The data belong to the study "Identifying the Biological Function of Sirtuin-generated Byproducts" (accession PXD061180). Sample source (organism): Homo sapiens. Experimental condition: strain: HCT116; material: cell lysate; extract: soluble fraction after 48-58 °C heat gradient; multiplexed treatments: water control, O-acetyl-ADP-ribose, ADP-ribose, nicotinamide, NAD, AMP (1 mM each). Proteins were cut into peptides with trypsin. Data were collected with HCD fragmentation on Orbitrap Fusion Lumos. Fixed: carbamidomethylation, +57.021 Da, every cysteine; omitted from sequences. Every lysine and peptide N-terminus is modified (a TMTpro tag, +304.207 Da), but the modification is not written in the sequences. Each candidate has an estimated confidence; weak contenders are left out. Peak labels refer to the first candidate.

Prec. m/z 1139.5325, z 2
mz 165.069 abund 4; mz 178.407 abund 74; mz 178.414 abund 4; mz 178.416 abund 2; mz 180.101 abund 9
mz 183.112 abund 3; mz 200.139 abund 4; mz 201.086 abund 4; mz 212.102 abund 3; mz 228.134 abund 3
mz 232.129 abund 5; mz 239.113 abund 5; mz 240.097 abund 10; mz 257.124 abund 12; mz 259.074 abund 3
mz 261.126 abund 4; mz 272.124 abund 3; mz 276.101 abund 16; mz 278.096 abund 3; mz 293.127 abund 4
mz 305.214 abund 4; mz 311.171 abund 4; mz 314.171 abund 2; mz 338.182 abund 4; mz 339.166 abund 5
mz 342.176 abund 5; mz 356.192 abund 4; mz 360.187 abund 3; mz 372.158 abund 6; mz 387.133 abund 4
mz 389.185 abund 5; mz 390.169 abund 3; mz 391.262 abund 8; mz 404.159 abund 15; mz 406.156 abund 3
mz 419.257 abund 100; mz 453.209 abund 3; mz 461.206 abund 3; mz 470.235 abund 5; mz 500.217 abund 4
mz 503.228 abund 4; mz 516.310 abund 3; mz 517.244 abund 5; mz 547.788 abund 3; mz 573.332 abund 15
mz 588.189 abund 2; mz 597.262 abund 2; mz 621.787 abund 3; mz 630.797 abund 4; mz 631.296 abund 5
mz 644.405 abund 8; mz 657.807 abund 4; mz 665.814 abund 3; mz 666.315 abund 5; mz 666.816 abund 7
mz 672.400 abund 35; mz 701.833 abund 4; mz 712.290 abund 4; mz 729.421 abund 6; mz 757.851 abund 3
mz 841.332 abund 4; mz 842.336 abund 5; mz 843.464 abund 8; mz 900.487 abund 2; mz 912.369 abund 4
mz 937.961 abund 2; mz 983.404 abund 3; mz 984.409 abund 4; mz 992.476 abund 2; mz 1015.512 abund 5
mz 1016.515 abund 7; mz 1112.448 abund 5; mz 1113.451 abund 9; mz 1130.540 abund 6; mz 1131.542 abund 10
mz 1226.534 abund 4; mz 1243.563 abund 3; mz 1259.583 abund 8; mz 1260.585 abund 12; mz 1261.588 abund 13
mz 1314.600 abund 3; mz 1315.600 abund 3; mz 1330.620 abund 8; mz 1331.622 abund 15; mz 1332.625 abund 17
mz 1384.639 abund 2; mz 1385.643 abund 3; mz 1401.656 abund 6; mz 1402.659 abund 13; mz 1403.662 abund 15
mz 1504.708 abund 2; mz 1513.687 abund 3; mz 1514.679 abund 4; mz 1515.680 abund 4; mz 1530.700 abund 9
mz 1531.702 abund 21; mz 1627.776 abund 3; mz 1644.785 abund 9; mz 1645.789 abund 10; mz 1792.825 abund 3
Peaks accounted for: y2 at 232.129 | int EAA at 272.124 | intact tag at 305.214 | int PGVG at 311.171 | int AEL at 314.171 | y3-H2O at 342.176 | int QQV at 356.192 | y3 at 360.187 | int ELM(ox)-H2O at 372.158 | int LM(ox)Q at 389.185 | int ELM(ox) at 390.169 | a1 at 391.262 | int M(ox)QQ at 404.159 | b1 at 419.257 | int AELM(ox) at 461.206 | y4-H2O at 470.235 | int M(ox)QQV at 503.228 | b2 at 516.310 | int LM(ox)QQ at 517.244 | b3 at 573.332 | a4 at 644.405 | b4 at 672.400 | b5 at 729.421 | b6 at 843.464 | b7 at 900.487 | b8 at 1015.512 | b9 at 1130.540 | b10 at 1259.583 | b10 13C at 1260.585 | b10 13C2 at 1261.588 | b11 at 1330.620 | b12-NH3 at 1384.639 | b12-NH3 13C at 1385.643 | b12 at 1401.656 | b13 at 1530.700
Possible peptides:
* NPGVGNGDDEAAELM(ox)QQVN | 0.99
PTMs: oxidation on M15; Formula: C86[13C]7H149N25[15N]2O37S; Calculated monoisotopic mass: 2277.0504 Da; Matched intensity: 44%; Bond coverage: 15 of 18; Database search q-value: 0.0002; Organism: Homo sapiens; Specificity: one end was not made by the enzyme